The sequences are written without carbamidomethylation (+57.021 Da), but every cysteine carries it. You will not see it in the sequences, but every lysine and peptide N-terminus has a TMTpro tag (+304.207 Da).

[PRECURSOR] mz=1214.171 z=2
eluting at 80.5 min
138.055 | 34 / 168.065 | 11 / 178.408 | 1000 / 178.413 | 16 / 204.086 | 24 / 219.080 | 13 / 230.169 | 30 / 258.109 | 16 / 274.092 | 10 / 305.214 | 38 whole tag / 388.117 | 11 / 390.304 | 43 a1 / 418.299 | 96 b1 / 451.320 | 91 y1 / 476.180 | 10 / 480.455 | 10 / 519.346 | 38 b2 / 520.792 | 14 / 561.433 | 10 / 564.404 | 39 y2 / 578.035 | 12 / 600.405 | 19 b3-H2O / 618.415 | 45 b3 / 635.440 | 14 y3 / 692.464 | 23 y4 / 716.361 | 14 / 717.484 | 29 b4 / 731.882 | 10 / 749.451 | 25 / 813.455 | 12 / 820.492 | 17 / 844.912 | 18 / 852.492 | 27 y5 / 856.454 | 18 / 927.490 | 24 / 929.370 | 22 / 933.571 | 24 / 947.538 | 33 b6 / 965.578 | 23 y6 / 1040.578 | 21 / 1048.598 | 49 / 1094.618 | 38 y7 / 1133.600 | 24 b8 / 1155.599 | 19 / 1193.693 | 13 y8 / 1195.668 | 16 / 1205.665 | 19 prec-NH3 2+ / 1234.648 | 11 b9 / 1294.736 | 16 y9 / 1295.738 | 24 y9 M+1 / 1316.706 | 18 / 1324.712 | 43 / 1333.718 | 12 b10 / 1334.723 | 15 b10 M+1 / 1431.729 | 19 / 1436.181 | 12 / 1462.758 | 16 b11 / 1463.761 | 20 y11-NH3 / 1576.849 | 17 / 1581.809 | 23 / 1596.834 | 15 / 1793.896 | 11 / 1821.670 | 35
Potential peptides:
#1 ITVVDDADTVELCGALK (almost certain, 99%)
Formula: C93[13C]14H181N21[15N]4O35S | Explained intensity: 31% | Bond coverage: 14 of 16 | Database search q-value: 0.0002 | Measured neutral mass: 2426.327 Da

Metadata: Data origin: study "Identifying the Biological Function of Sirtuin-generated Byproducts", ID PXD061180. The sample was sourced from Homo sapiens. Experimental condition: strain: HCT116; material: cell lysate; extract: soluble fraction after 48-58 °C heat gradient; multiplexed treatments: water control, O-acetyl-ADP-ribose, ADP-ribose, nicotinamide, NAD, AMP (1 mM each). Protease used: trypsin. The measurements used Orbitrap Fusion Lumos as the mass spectrometer and HCD for fragmentation.